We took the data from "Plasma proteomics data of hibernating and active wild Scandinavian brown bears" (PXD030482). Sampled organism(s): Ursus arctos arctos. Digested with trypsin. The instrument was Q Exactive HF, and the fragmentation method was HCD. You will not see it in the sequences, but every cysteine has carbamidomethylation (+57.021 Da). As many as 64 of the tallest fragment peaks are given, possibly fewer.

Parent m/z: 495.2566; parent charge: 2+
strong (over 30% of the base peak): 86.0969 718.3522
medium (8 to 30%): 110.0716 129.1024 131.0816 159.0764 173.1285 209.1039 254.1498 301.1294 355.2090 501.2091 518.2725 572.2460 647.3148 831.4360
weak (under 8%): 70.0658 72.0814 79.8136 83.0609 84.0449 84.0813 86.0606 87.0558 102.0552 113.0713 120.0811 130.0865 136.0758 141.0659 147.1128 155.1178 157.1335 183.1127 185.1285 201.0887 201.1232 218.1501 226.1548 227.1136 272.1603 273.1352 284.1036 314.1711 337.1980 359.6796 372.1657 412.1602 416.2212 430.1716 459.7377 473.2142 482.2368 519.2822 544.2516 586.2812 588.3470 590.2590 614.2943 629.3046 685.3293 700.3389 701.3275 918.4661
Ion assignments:
mz,ion
147.11,y(1)
218.15,y(2)
355.21,y(3)
518.27,y(4)
647.31,y(5)
718.35,y(6)
359.68,y(6) 2+
831.44,y(7)
416.22,y(7) 2+
918.47,y(8)
459.74,y(8) 2+
159.08,b(2)
272.16,b(3)
129.10,y(1)-H2O
130.09,y(1)-NH3
201.12,y(2)-NH3
337.20,y(3)-H2O
629.30,y(5)-H2O
700.34,y(6)-H2O
701.33,y(6)-NH3
141.07,b(2)-H2O
254.15,b(3)-H2O
131.08,a(2)
157.13,internal-LA-CO
185.13,internal-LA
201.09,internal-AE
209.10,internal-HA
273.14,internal-YH-CO
301.13,internal-YH
314.17,internal-LAE
372.17,internal-YHA
412.16,internal-EYH-H2O
430.17,internal-EYH
501.21,internal-AEYH
84.04,Imm-E-H2O
84.08,Imm-K-NH3
86.10,Imm-L/I
102.06,Imm-E
110.07,Imm-H
136.08,Imm-Y
Top hit: ASLAEYHAK
Probability correct: 0.99
PTMs: none | Chemical formula: C44H68N12O14 | Backbone bonds with an ion: 8 of 8 | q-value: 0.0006 | Protein match: Apolipoprotein A-I (APOA1, A0A452S0P0) | Peptide ends: one end was not made by the enzyme